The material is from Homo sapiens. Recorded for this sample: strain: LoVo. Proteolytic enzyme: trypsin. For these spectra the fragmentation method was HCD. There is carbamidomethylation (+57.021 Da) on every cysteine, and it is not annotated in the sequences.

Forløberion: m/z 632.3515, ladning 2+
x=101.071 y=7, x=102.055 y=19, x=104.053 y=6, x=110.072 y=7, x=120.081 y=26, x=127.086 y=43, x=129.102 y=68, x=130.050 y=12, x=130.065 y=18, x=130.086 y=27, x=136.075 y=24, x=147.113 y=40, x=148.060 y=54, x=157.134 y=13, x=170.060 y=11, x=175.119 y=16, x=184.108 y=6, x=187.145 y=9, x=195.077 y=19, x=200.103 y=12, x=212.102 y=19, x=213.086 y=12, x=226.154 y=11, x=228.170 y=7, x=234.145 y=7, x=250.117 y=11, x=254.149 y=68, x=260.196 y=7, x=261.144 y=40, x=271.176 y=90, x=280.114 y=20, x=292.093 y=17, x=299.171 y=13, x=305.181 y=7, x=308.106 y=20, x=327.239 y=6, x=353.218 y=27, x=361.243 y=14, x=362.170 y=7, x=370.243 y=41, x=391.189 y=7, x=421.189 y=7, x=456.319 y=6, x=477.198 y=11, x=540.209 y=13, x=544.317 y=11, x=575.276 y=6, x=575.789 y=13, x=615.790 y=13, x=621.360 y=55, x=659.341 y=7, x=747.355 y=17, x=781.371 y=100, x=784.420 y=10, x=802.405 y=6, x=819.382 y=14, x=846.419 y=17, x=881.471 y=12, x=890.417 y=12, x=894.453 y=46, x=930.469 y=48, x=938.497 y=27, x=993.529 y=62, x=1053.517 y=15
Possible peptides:
- (carb)-VKVLPTYDASK (99%)
Modified residues: carbamylation on the N-terminus
Monoisotopic mass: 1262.6871 Da
Precursor neutral mass: 1262.688 Da
Marked peaks:
129.10 y1-18
130.09 y1-17
136.08 Imm-Y
147.11 y1
234.15 y2
254.15 b2-17
271.18 b2
305.18 y3
353.22 b3-17
362.17 internal PTY
370.24 b3
391.19 y7^2
477.20 internal PTYD
781.37 y7
894.45 y8
993.53 y9